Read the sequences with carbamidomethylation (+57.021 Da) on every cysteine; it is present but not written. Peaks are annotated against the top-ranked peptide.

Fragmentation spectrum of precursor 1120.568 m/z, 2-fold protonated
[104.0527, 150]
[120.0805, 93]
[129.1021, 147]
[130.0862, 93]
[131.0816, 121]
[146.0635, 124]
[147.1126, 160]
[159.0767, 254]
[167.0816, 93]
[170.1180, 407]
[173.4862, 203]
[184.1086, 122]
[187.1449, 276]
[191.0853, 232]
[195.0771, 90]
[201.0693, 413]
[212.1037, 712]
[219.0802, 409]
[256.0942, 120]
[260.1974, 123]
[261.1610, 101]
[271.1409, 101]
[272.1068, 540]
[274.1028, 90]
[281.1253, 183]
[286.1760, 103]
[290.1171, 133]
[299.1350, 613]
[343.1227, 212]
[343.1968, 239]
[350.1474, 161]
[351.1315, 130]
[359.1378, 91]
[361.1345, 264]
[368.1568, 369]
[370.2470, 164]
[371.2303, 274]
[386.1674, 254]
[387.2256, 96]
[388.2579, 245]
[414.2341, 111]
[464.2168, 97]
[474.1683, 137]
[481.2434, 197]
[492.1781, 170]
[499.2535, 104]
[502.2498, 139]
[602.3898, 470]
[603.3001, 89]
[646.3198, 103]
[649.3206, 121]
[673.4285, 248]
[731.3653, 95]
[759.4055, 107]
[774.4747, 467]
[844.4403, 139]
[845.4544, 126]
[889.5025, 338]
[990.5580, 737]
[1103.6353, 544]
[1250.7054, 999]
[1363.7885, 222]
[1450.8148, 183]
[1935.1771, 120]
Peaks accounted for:
m/z 147.1126: y1 +K
m/z 260.1974: y2 +I
m/z 388.2579: y3 +Q
m/z 602.3898: y4 +K[hydroxyisobutyryl]
m/z 673.4285: y5 +A
m/z 774.4747: y6 +T
m/z 889.5025: y7 +D
m/z 990.5580: y8 +T
m/z 1103.6353: y9 +L
m/z 1250.7054: y10 +F
m/z 1363.7885: y11 +I
m/z 1450.8148: y12 +S
m/z 219.0802: b2 +MS
m/z 290.1171: b3 +A
m/z 492.1781: b5 +SD
m/z 129.1021: y1-18
m/z 130.0862: y1-17
m/z 370.2470: y3-18
m/z 371.2303: y3-17
m/z 201.0693: b2-18
m/z 272.1068: b3-18
m/z 359.1378: b4-18
m/z 474.1683: b5-18
m/z 191.0853: a2
m/z 131.0816: int. SA-28
m/z 159.0767: int. SA
m/z 184.1086: int. PN-28
m/z 212.1037: int. PN
m/z 256.0942: int. ASD-18
m/z 261.1610: int. IF
m/z 274.1028: int. ASD
m/z 281.1253: int. PNS-18
m/z 286.1760: int. AK[hydroxyisobutyryl]
m/z 299.1350: int. PNS
m/z 343.1968: int. K[hydroxyisobutyryl]Q
m/z 361.1345: int. SASD
m/z 386.1674: int. PNSS
m/z 387.2256: int. TAK[hydroxyisobutyryl]
m/z 414.2341: int. AK[hydroxyisobutyryl]Q
m/z 499.2535: int. PNSSI
m/z 502.2498: int. DTAK[hydroxyisobutyryl]
m/z 646.3198: int. PNSSIF
m/z 104.0527: imm M
m/z 120.0805: imm F
Potential peptides:
  MSASDPNSSIFLTDTAK[hydroxyisobutyryl]QIK (90%)
Mods: hydroxyisobutyrylation on K17
Protein match: Tryptophan--tRNA ligase, cytoplasmic (Wars1, P32921)
Protein's organism: Mus musculus
Precursor neutral mass: 2239.121 Da
Order taken from the database: M1-S2, S4-D5, P6-S8

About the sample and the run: organism=Mus musculus. The digest was prepared with trypsin. Which instrument and fragmentation? Q Exactive Plus and HCD.